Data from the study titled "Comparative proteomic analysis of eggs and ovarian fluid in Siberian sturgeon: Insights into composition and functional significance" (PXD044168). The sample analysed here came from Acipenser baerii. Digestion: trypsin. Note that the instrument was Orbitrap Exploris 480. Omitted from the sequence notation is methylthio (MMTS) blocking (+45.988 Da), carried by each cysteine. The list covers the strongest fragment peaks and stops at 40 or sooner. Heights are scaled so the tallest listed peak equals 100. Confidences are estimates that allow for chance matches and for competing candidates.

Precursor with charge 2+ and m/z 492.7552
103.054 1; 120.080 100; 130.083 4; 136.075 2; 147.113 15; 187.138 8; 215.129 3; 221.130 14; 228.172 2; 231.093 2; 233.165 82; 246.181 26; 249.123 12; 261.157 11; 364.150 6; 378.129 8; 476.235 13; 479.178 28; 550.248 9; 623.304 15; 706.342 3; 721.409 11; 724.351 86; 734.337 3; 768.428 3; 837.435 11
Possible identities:
* FITFDDVK - confident
Modifications: none
Formula: C47H69N9O14
Calculated mass: 983.4964 Da
Matched intensity: 90%
Bond coverage: 6 of 7
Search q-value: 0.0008
Protein: Vitellogenin (EOD39_13742, A0A662YPA3)
Protein positions: 1268-1275
Measured neutral mass: 983.496 Da
Residues the ladder does not order: none
Assigned peaks: 120.080 = immonium F, 147.113 = y1, 221.130 = int. TF-28, 228.172 = y2-18, 233.165 = a2, 246.181 = y2, 249.123 = int. TF, 261.157 = b2, 364.150 = int. TFD, 378.129 = int. FDD, 476.235 = y4, 479.178 = int. TFDD, 623.304 = y5, 706.342 = y6-18, 724.351 = y6, 837.435 = y7